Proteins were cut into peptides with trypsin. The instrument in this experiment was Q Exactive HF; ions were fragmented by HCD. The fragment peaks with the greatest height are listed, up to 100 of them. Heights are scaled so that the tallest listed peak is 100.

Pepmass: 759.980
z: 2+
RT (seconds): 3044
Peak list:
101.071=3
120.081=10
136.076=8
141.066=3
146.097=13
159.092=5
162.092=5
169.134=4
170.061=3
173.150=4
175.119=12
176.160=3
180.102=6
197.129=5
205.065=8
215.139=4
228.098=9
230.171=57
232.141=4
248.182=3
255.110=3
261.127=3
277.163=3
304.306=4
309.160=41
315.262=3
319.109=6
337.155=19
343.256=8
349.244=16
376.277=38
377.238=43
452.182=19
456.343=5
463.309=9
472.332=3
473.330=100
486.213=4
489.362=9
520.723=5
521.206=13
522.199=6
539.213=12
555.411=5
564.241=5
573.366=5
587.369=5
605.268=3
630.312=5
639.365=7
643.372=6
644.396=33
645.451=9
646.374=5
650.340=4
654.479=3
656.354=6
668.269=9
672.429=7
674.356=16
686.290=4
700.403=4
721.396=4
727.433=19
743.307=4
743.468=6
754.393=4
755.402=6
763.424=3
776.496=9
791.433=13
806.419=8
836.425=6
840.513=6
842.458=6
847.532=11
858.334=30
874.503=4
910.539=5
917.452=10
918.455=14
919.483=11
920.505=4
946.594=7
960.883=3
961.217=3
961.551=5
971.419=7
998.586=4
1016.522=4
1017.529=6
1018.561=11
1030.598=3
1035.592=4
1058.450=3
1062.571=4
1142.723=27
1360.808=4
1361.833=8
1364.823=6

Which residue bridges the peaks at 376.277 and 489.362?
The step is 113.085; leucine or isoleucine (L/I) has residue mass 113.084 and matches it.

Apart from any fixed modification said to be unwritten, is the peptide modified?
Yes. Reportable: a TMT 6/10/11-plex tag on the N-terminus and a TMT 6/10/11-plex tag on K10.

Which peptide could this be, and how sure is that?
(tmt)-FPVVAMGVLK(tmt) (0.99)

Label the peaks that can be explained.
120.08 -> F immonium | 230.17 -> tag ion | 349.24 -> a1 | 376.28 -> y1 | 377.24 -> b1 | 472.33 -> y2-NH3 | 489.36 -> y2 | 573.37 -> b3 | 645.45 -> y4 | 672.43 -> b4 | 743.47 -> b5 | 776.50 -> y5 | 847.53 -> y6 | 874.50 -> b6 | 946.59 -> y7 | 1030.60 -> b8 | 1142.72 -> y9
Probably co-isolated: (tmt)-DELSPASSGNAVYDFFIGR, charge 3, m/z 758.72; its peaks: 175.12 -> y1 | 232.14 -> y2 | 639.37 -> y5 | 674.36 -> b4 | 754.39 -> y6 | 917.45 -> y7 | 1016.52 -> y8